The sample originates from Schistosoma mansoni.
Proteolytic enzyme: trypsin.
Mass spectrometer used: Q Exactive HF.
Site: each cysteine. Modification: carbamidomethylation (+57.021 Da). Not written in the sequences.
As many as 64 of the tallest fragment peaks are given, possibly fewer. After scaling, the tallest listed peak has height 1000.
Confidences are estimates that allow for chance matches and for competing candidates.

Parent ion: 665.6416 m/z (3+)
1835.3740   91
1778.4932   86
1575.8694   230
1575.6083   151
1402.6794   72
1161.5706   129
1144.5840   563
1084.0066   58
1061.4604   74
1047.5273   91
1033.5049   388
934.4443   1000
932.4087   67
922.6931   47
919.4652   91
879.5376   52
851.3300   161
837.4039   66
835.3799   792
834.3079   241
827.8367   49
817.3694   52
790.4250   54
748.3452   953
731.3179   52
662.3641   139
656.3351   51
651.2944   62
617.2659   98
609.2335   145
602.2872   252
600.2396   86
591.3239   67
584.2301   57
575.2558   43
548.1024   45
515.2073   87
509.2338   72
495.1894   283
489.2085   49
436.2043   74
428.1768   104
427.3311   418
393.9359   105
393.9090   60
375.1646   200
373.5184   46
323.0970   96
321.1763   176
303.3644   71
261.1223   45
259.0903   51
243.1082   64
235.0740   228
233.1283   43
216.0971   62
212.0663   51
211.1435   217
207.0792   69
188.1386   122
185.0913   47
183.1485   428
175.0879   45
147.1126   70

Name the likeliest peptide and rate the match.
M[Oxidation]SPYNNQPIVSPNTDSSK
Confidence: 0.99

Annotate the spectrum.
y9	934.4443
y7	748.3452
y8	835.3799
y11	1144.5840
internal-PI-CO	183.1485
b4	495.1894
b7-NH3	834.3079
b2	235.0740
internal-PI	211.1435
internal-PYN	375.1646
y3	321.1763
b7	851.3300
b5	609.2335
internal-PNTD	428.1768
internal-PYNNQ	617.2659
y10	1047.5273
internal-PNTDS	515.2073
y4	436.2043
b9	1061.4604
y1	147.1126
a2	207.0792
internal-NQ	243.1082
y6	651.2944
internal-NT	216.0971
y7-NH3	731.3179
y8-H2O	817.3694
internal-PYNN	489.2085
internal-SP	185.0913
internal-PY	261.1223
internal-PY-CO	233.1283